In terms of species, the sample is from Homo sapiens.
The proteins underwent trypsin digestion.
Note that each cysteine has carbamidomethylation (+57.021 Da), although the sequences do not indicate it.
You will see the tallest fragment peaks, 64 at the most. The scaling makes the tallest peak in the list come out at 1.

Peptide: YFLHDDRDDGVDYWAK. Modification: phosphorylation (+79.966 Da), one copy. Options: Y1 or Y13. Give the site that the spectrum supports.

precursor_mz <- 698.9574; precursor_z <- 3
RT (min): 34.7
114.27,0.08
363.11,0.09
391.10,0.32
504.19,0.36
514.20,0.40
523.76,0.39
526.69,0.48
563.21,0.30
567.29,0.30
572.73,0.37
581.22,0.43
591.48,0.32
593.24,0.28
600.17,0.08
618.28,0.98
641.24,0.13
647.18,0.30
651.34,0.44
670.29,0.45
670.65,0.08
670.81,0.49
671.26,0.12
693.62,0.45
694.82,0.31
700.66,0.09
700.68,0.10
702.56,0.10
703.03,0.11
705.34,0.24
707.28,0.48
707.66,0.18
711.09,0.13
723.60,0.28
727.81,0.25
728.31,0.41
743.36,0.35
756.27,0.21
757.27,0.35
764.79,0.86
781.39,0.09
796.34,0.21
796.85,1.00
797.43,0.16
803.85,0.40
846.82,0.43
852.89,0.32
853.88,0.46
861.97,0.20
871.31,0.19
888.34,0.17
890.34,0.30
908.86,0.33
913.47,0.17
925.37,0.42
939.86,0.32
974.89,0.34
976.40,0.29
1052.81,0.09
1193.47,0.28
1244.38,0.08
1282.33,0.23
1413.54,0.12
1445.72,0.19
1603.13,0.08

The fragment evidence, y11++ at 670.29, b11++ at 707.28 and b12++ at 764.79, agrees with Y1 but not with Y13. So it is Y1: Y[Phospho]FLHDDRDDGVDYWAK.

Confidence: confident, 99%
Explained peaks: 764.79: b12++, 707.28: b11++, 670.29: y11++, 728.31: y12++ 13C, 514.20: b7++, 504.19: b3, 974.89: b15++, 391.10: b2, 852.89: y14++, 563.21: b8-NH3++, 567.29: y4, 727.81: y12++, 756.27: b5, 796.34: y13++, 871.31: b6, 641.24: b4, 1413.54: b11, 363.11: a2, 781.39: y6